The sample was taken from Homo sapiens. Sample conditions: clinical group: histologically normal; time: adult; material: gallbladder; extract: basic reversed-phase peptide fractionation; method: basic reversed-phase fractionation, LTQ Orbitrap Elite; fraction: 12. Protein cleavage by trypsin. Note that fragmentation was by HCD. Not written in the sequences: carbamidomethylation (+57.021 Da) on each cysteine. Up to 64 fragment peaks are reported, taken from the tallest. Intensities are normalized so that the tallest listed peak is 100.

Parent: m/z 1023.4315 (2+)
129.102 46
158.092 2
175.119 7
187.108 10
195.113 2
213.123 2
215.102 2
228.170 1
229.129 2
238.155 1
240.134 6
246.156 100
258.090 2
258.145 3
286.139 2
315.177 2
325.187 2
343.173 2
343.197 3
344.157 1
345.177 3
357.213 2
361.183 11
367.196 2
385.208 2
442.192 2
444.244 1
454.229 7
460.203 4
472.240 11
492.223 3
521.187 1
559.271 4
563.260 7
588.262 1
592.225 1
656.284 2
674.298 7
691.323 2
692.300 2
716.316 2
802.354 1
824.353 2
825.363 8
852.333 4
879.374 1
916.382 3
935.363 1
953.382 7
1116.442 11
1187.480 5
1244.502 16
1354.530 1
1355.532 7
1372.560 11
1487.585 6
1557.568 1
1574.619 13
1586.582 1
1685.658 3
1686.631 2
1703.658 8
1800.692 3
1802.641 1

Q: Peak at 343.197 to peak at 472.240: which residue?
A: With a residue mass of 129.043, glutamate (E) matches the gap of 129.043.

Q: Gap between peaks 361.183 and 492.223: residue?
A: Peak-to-peak difference 131.040; matches methionine (M), residue mass 131.040.

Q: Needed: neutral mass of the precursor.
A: A neutral mass of 2044.848 Da follows from (m/z − 1.00728) × 2.

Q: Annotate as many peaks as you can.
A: 158.092 = y1-NH3, 175.119 = y1, 187.108 = a2, 215.102 = b2, 228.170 = int VK, 229.129 = y2-NH3, 240.134 = int KE-H2O, 246.156 = y2, 258.145 = int KE, 325.187 = b3-H2O, 343.173 = y3-H2O, 343.197 = b3, 344.157 = y3-NH3, 345.177 = int KES, 357.213 = int VKE, 361.183 = y3, 444.244 = a4, 454.229 = b4-H2O, 460.203 = int KESD, 472.240 = b4, 492.223 = y4, 559.271 = b5, 563.260 = y5, 656.284 = b6-H2O, 674.298 = b6, 692.300 = y6, 802.354 = b7, 852.333 = y7, 916.382 = y16++, 935.363 = y8-H2O, 953.382 = y8, 1116.442 = y9, 1187.480 = y10, 1244.502 = y11, 1355.532 = y12-NH3, 1372.560 = y12, 1487.585 = y13, 1574.619 = y14, 1686.631 = y15-NH3, 1703.658 = y15, 1800.692 = b16

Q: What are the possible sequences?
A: DVKESDQGAYTCEAMN[+0.9840]AR (99%)

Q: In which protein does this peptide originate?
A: Basement membrane-specific heparan sulfate proteoglycan core protein (HSPG2, P98160), residues 468 to 485.

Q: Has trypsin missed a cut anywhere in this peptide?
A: 1: after K3.

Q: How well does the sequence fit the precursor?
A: Calculated m/z: 1023.4306; error: +0.9 ppm.

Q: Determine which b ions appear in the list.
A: b2, b3, b4, b5, b6, b7 and b16.